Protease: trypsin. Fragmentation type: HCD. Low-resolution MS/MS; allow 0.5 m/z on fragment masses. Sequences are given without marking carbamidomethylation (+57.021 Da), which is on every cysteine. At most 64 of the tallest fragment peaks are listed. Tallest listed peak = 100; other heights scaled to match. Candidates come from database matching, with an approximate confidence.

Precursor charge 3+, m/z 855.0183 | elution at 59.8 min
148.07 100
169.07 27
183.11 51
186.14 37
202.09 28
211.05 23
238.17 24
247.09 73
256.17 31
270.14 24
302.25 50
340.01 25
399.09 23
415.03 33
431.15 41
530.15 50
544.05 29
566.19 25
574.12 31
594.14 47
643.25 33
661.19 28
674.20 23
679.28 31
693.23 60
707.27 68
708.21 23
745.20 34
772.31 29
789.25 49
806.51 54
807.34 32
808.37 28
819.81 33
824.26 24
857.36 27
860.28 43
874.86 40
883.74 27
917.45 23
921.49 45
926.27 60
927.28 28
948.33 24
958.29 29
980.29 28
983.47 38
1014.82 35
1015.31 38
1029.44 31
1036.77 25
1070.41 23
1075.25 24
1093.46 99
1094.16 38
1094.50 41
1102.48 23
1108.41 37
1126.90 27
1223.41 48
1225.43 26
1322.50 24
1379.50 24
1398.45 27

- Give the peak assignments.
  148.07 y1
183.11 a2
211.05 b2
247.09 y2
707.27 b6
708.21 b6 isotope
806.51 b7
807.34 b7 isotope
824.26 b14-H2O^2
874.86 b15-H2O^2
883.74 b15^2
921.49 b8
948.33 b16-H2O^2
1015.31 b17^2
1075.25 y18^2
1093.46 b10
1225.43 y21^2

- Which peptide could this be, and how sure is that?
  LPGM[Oxidation]EYVDGDFQCHTFDSSNVE
Match confidence: 98%

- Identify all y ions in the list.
  y1, y2, y18 and y21.

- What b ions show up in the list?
  b2, b6, b7, b8, b10, b15 and b17.

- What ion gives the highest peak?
  The peak at m/z 148.07 is the ion y1, which here means the last residue (E), charge 1+.

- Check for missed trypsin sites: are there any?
  Zero missed sites.